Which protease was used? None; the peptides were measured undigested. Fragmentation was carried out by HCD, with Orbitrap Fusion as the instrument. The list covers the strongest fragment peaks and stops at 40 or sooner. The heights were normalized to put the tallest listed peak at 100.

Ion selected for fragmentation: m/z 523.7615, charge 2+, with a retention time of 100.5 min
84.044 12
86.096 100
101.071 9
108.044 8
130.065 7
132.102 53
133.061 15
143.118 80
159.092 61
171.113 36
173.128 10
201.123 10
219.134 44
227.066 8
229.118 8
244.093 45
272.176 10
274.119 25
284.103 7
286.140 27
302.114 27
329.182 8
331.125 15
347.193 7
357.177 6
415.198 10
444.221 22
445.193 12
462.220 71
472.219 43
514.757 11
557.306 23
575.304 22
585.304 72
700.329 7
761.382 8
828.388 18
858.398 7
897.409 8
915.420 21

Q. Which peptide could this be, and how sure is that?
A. GLDWIDQSL
Reliability: 0.99
Runners-up: n/a

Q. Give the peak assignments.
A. 84.044 [imm. Q-NH3]; 86.096 [imm. L/I]; 101.071 [imm. Q]; 132.102 [y1]; 143.118 [a2]; 159.092 [imm. W]; 171.113 [b2]; 201.123 [y2-H2O]; 219.134 [y2]; 229.118 [int. LD]; 244.093 [int. DQ]; 274.119 [int. DW-CO]; 286.140 [b3]; 302.114 [int. DW]; 329.182 [y3-H2O]; 331.125 [int. DQS]; 347.193 [y3]; 357.177 [int. IDQ]; 415.198 [int. LDW]; 444.221 [a4]; 445.193 [y4-NH3]; 462.220 [y4]; 472.219 [b4]; 514.757 [precursor-H2O²⁺]; 557.306 [a5]; 575.304 [y5]; 585.304 [b5]; 700.329 [b6]; 761.382 [y6]; 828.388 [b7]; 858.398 [y7-H2O]; 897.409 [b8-H2O]; 915.420 [b8]

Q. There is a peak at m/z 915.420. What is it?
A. m/z 915.420 is identified as b8, representing the first 8 residues (GLDWIDQS), charge 1+.

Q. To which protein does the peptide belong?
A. Transmembrane protein 98 (TMEM98, Q9Y2Y6), residues 182 to 190.

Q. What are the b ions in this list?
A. b2, b3, b4, b5, b6, b7 and b8.